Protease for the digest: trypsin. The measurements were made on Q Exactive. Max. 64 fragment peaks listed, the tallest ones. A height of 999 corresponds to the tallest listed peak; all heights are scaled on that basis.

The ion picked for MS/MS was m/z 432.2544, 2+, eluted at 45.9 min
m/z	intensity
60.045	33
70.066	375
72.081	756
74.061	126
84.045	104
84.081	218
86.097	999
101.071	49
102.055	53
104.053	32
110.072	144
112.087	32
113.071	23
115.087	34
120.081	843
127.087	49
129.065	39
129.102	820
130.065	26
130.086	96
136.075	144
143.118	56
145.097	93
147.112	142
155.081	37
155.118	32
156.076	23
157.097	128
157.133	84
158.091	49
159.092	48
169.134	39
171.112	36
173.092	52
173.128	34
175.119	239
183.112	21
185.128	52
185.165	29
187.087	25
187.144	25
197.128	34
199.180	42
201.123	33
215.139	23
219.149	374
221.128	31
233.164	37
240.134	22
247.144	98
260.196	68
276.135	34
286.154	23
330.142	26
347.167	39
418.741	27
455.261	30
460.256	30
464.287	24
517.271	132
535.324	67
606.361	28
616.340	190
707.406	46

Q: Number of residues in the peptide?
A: Number of residues: 9.

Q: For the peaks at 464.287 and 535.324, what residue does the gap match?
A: Measured gap 71.037 versus residue mass 71.037: a match to alanine (A).

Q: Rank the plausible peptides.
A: GVTAAGFLK, probability 0.99

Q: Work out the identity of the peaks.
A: 86.097 [immonium L/I] | 120.081 [immonium F] | 129.102 [a2] | 72.081 [immonium V] | 84.081 [immonium K-NH3] | 147.112 [y1] | 157.097 [b2] | 74.061 [immonium T] | 130.086 [y1-NH3] | 145.097 [internal TA-CO] | 260.196 [y2] | 535.324 [y5] | 173.092 [internal TA] | 101.071 [internal AG-CO] | 707.406 [y7] | 129.065 [internal AG] | 155.081 [internal TA-H2O] | 173.128 [internal VT-CO] | 276.135 [internal AGF] | 201.123 [internal VT] | 606.361 [y6] | 464.287 [y4] | 240.134 [b3-H2O] | 183.112 [internal VT-H2O]

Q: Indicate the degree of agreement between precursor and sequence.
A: Expected m/z 432.2529; deviation +3.5 ppm.

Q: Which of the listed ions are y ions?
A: y1, y2, y4, y5, y6 and y7.